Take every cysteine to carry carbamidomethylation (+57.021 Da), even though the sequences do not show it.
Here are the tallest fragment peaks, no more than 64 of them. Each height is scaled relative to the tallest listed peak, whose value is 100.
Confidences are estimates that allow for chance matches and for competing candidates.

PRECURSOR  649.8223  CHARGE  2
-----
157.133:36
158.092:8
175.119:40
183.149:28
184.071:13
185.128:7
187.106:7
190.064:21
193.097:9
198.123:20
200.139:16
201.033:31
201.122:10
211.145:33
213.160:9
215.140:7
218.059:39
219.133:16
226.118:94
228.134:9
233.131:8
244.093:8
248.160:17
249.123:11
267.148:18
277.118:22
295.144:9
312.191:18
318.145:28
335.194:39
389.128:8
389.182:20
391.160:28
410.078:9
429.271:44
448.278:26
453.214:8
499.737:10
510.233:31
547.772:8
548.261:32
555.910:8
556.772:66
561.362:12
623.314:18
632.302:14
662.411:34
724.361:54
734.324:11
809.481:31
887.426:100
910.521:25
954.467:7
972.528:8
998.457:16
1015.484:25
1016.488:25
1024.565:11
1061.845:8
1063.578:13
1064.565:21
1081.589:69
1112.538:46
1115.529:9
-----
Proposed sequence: GCGNTFTLLSTK
How sure: near certain, 99%
Modifications: only the fixed ones | Formula: C55H91N15O19S | Mass error: -2.8 ppm | Bonds covered: 9 of 11 | Protein match: Large ribosomal subunit protein bL31 (rpmE, P58413) | Position in protein: 17-28 | Measured neutral mass: 1297.630 Da
Matched peaks:
248.160 y(2)
335.194 y(3)
448.278 y(4)
561.362 y(5)
662.411 y(6)
809.481 y(7)
910.521 y(8)
1024.565 y(9)
1081.589 y(10)
218.059 b(2)
389.128 b(4)
1063.578 y(10)-H2O
1064.565 y(10)-NH3
190.064 a(2)

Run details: Organism of origin: Aquifex aeolicus. Experimental condition: strain: VF5; material: cells; medium: SME mineral medium with thiosulfate under H2/CO2; time: late exponential phase; extract: total protein extract (5% SDS), S-Trap digestion. The peptides come from proteins digested with trypsin. Fragmentation: HCD; instrument: Q Exactive.